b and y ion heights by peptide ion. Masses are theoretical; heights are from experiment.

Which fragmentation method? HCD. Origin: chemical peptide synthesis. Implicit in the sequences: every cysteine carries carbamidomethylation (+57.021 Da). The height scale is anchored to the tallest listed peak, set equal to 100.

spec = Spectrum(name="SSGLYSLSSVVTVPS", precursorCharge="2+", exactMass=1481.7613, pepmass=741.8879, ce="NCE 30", masses=[106.050, 175.071, 203.103, 232.093, 302.171, 345.177, 508.240, 595.272, 708.356, 795.388, 882.420, 975.536, 981.489, 1080.557, 1280.673], heights=[0.4, 1.0, 100.0, 2.5, 2.0, 3.0, 3.1, 1.0, 3.2, 1.2, 0.8, 1.1, 1.4, 1.4, 0.7], ion=["y_1", "b_2", "y_2", "b_3", "y_3", "b_4", "b_5", "b_6", "b_7", "b_8", "b_9", "y_10", "b_10", "b_11", "b_13"])

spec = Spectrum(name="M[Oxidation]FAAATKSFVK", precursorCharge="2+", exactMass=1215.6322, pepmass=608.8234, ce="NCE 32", masses=[147.113, 246.181, 295.111, 366.148, 390.734, 393.250, 412.702, 426.253, 437.185, 461.771, 480.282, 486.236, 508.222, 535.306, 709.424, 780.461, 824.397, 851.499, 922.536, 971.466, 1069.604], heights=[46.8, 16.3, 100.0, 83.5, 3.3, 8.6, 1.2, 7.5, 10.8, 19.1, 28.4, 1.8, 5.3, 10.9, 28.7, 47.6, 3.6, 80.4, 90.0, 5.1, 15.0], ion=["y_1", "y_2", "b_2", "b_3", "y_7(2+)", "y_3", "b_8(2+)", "y_8(2+)", "b_4", "y_9(2+)", "y_4", "b_9(2+)", "b_5", "y_10(2+)", "y_6", "y_7", "b_8", "y_8", "y_9", "b_9", "y_10"])

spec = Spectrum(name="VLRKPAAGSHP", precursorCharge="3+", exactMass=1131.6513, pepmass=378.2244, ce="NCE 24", masses=[116.071, 318.659, 333.227, 460.757, 468.220, 497.356, 509.301, 517.299, 539.257], heights=[89.3, 17.1, 12.6, 31.1, 13.1, 21.9, 100.0, 22.0, 11.2], ion=["y_1", "y_7(2+)", "b_6(2+)", "y_9(2+)", "y_5", "b_4", "b_10(2+)", "y_10(2+)", "y_6"])

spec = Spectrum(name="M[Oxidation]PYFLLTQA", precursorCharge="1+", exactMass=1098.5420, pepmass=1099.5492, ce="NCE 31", masses=[218.114, 245.095, 319.161, 408.159, 545.329, 555.227, 668.311, 781.395, 882.443], heights=[11.3, 79.0, 16.1, 61.6, 2.4, 100.0, 73.4, 19.5, 4.0], ion=["y_2", "b_2", "y_3", "b_3", "y_5", "b_4", "b_5", "b_6", "b_7"])

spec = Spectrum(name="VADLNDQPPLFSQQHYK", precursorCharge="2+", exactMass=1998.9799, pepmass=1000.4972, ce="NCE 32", masses=[147.113, 171.113, 286.140, 310.176, 399.224, 447.235, 513.267, 574.298, 575.294, 622.825, 628.294, 703.352, 756.352, 790.384, 801.389, 853.405, 857.931, 915.444, 937.453, 1050.537, 1063.542, 1147.589, 1210.610, 1244.642, 1372.701, 1487.728, 1601.771], heights=[1.3, 4.7, 37.4, 5.0, 5.3, 9.4, 4.9, 2.5, 4.2, 15.9, 10.9, 3.5, 5.0, 15.9, 0.6, 0.9, 0.4, 0.6, 11.7, 4.6, 0.7, 22.9, 0.7, 100.0, 2.0, 4.6, 4.8], ion=["y_1", "b_2", "b_3", "y_2", "b_4", "y_3", "b_5", "y_9(2+)", "y_4", "y_10(2+)", "b_6", "y_5", "b_7", "y_6", "y_13(2+)", "b_8", "y_14(2+)", "y_15(2+)", "y_7", "y_8", "b_10", "y_9", "b_11", "y_10", "y_11", "y_12", "y_13"])

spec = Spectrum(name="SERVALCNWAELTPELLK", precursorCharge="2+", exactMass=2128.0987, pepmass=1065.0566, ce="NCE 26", masses=[147.113, 260.197, 373.281, 599.376, 656.373, 700.424, 765.872, 813.508, 816.403, 878.920, 930.446, 935.462, 942.551, 957.019, 992.004, 1013.588, 1313.710, 1316.605, 1429.689, 1530.737], heights=[8.4, 23.0, 8.4, 100.0, 7.2, 20.8, 8.2, 8.5, 7.5, 10.1, 75.9, 9.6, 8.1, 21.9, 16.3, 6.9, 5.6, 20.2, 18.4, 50.4], ion=["y_1", "y_2", "y_3", "y_5", "b_6", "y_6", "b_13(2+)", "y_7", "b_7", "b_15(2+)", "b_8", "b_16(2+)", "y_8", "y_16(2+)", "b_17(2+)", "y_9", "y_11", "b_11", "b_12", "b_13"])

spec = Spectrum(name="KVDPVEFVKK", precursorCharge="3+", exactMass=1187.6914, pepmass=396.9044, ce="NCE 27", masses=[147.113, 187.642, 220.629, 228.171, 261.176, 270.163, 275.208, 325.697, 334.684, 343.198, 374.276, 375.231, 423.758, 440.250, 481.271, 521.345, 521.800, 530.805, 539.319, 650.387, 668.361, 749.456, 815.430, 846.508, 914.498, 961.535], heights=[12.6, 1.5, 0.7, 15.0, 27.3, 2.2, 39.0, 7.5, 1.5, 47.5, 30.7, 3.1, 60.6, 96.2, 18.2, 76.8, 0.6, 12.1, 48.3, 100.0, 17.0, 7.6, 3.2, 8.0, 1.3, 1.3], ion=["y_1", "y_3(2+)", "b_4(2+)", "b_2", "y_4(2+)", "b_5(2+)", "y_2", "y_5(2+)", "b_6(2+)", "b_3", "y_3", "y_6(2+)", "y_7(2+)", "b_4", "y_8(2+)", "y_4", "b_9(2+)", "y_9(2+)", "b_5", "y_5", "b_6", "y_6", "b_7", "y_7", "b_8", "y_8"])

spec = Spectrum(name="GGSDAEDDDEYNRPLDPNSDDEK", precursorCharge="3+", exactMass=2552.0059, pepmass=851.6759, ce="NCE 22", masses=[202.082, 317.109, 388.146, 517.189, 643.305, 700.326, 781.858, 804.337, 875.345, 903.892, 961.406, 1018.919, 1083.441, 1118.959, 1176.473], heights=[13.6, 20.9, 25.9, 19.0, 13.4, 12.2, 31.3, 44.3, 17.2, 16.9, 26.4, 100.0, 83.5, 47.7, 27.7], ion=["b_3", "b_4", "b_5", "b_6", "y_11(2+)", "y_12(2+)", "y_13(2+)", "y_7", "b_16(2+)", "y_15(2+)", "y_16(2+)", "y_17(2+)", "y_18(2+)", "y_19(2+)", "y_20(2+)"])

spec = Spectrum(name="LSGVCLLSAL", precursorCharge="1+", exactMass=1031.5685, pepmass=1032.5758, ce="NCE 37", masses=[132.102, 201.123, 203.139, 258.145, 290.171, 357.213, 517.244, 630.328], heights=[8.5, 56.5, 13.7, 60.8, 5.4, 81.2, 100.0, 28.2], ion=["y_1", "b_2", "y_2", "b_3", "y_3", "b_4", "b_5", "b_6"])